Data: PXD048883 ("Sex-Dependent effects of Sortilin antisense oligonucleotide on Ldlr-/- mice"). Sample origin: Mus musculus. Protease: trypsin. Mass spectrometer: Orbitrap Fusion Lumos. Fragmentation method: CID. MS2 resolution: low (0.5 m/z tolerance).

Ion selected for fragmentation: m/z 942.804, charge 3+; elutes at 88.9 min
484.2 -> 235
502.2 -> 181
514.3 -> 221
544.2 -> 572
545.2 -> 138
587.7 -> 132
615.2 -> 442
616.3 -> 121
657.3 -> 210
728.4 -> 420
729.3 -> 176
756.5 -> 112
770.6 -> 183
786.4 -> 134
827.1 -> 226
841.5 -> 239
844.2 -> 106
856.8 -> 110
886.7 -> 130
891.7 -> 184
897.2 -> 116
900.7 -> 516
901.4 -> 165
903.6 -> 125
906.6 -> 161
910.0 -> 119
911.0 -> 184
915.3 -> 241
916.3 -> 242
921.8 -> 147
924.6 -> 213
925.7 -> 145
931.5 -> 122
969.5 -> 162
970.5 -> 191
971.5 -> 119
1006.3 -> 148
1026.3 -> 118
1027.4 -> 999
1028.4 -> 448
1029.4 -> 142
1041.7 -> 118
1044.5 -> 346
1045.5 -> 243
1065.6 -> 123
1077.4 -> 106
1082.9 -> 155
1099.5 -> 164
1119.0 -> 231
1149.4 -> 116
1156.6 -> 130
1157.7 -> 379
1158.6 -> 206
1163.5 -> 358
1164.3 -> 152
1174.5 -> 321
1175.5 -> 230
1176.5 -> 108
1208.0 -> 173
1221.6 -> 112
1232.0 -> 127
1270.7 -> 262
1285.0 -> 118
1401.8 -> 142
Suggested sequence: EVLSGFHVVLEDTLLFPEGGGQPDDR [toss-up]
Neutral mass: 2825.390 Da
Identified fragments: 502.2: y4, 1027.4: y10, 1174.5: y11, 770.6: b14^2+, 827.1: b15^2+, 900.7: b16^2+, 1163.5: b22^2+, 484.2: y4-18, 1156.6: y11-18, 615.2: b6-18, 891.7: b16-18^2+, 616.3: b6-18 isotope, 1028.4: y10 isotope, 1175.5: y11 isotope